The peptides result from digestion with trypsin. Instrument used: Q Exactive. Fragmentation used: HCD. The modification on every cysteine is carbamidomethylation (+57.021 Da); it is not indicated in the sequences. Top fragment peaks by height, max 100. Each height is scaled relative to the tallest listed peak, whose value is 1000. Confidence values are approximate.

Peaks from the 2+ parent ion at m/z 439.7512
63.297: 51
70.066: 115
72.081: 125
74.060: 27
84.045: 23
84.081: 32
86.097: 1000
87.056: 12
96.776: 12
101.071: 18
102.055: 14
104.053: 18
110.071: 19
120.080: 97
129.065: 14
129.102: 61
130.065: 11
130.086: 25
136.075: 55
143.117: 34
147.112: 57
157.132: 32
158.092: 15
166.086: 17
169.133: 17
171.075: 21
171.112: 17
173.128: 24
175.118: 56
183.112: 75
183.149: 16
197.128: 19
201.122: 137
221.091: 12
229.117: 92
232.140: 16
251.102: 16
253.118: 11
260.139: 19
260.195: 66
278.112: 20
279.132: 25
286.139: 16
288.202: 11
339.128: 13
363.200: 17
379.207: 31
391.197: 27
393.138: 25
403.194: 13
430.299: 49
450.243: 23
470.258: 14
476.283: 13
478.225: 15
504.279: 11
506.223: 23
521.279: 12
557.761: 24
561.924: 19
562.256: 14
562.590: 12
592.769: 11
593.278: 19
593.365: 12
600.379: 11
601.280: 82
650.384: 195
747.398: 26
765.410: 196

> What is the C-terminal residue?
Lysine, i.e. K.

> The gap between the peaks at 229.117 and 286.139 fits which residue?
Gap 57.022: glycine (G), residue mass 57.021.

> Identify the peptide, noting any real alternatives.
- LDGYGLLK	99%

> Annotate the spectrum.
147.112 (y(1)), 260.195 (y(2)), 430.299 (y(4)), 593.365 (y(5)), 650.384 (y(6)), 765.410 (y(7)), 229.117 (b(2)), 286.139 (b(3)), 506.223 (b(5)), 129.102 (y(1)-H2O), 130.086 (y(1)-NH3), 747.398 (y(7)-H2O), 201.122 (a(2)), 478.225 (a(5)), 143.117 (internal GL-CO), 171.112 (internal GL), 221.091 (internal GY), 278.112 (internal GYG), 391.197 (internal GYGL), 393.138 (internal DGYG), 84.081 (K-NH3 immonium), 86.097 (L/I immonium), 136.075 (Y immonium)

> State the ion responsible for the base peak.
That's L/I immonium at m/z 86.097, in other words the immonium ion of leucine or isoleucine.

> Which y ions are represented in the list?
y1, y2, y4, y5, y6 and y7.